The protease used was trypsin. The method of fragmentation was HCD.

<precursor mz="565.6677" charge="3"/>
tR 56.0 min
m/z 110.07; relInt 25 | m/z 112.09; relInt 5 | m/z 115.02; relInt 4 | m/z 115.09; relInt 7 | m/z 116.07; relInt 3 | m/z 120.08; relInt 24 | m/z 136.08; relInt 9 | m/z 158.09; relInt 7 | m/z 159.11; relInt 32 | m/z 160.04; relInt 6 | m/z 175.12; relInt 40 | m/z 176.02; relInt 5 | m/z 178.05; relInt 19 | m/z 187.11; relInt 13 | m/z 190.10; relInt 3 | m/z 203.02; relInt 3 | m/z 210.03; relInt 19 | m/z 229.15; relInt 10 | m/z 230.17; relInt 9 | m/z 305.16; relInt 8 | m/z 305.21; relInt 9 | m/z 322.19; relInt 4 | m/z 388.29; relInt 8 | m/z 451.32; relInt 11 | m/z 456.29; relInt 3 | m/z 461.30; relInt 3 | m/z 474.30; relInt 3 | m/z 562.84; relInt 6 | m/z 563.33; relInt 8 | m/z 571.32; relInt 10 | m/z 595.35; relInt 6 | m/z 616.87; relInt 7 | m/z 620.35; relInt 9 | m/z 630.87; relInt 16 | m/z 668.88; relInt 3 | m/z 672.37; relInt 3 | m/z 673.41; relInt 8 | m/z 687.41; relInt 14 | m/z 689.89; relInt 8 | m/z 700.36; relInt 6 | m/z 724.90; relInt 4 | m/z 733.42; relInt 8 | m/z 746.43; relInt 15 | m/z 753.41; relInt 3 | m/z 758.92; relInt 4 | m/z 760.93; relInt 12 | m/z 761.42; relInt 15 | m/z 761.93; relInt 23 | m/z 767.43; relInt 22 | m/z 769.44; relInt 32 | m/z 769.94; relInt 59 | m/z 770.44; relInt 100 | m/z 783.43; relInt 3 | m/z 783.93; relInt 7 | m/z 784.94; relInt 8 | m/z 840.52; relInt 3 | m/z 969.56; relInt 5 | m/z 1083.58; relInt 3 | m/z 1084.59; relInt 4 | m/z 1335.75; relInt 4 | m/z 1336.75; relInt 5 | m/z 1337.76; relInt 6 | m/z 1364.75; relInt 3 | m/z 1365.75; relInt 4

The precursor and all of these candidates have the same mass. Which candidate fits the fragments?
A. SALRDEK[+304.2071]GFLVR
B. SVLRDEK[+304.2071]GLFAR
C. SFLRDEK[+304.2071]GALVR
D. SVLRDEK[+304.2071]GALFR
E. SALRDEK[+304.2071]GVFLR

Candidate D.

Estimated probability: 0.99
Fragment assignments: 112.09 [Imm-R-NH3], 120.08 [Imm-F], 158.09 [y(1)-NH3], 159.11 [a(2)], 175.12 [y(1)], 187.11 [b(2)], 305.16 [y(2)-NH3], 305.21 [intact tag], 322.19 [y(2)], 456.29 [b(4)], 562.84 [y(7)^2], 563.33 [y(5)], 571.32 [b(5)], 595.35 [b(8)^2], 620.35 [y(8)^2], 630.87 [b(9)^2], 672.37 [a(6)], 687.41 [b(10)^2], 689.89 [y(9)-NH3^2], 700.36 [b(6)], 746.43 [y(10)-NH3^2]